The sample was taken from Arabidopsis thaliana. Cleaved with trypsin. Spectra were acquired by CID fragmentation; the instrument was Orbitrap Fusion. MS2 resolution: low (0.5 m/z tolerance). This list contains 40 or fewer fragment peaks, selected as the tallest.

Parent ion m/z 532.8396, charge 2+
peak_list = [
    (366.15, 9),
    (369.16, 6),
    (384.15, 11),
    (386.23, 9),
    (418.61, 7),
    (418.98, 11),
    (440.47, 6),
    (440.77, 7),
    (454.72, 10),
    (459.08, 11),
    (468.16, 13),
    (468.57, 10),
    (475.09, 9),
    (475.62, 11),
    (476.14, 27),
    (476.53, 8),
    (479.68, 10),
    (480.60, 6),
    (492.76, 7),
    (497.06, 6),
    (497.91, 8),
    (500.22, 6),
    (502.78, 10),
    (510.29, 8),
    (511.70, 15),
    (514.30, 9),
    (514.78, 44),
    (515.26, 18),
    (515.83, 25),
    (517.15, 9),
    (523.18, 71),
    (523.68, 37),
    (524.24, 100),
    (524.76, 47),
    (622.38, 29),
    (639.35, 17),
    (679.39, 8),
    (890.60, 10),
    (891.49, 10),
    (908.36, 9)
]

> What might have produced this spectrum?
IAIKPRPNR
Chance of being right: 99%
Other possibilities: nothing close

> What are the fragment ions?
369.16 is y3-NH3 | 386.23 is y3 | 440.77 is y7(2+) | 524.24 is precursor-H2O(2+) | 524.76 is precursor-NH3(2+) | 622.38 is y5-NH3 | 639.35 is y5 | 679.39 is b6 | 890.60 is b8

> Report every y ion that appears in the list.
y3, y5 and y7.

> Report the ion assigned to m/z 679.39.
Peak at m/z 679.39, assigned b6: the first 6 residues (IAIKPR), charge 1+.

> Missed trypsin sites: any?
None were missed.

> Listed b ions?
b6 and b8.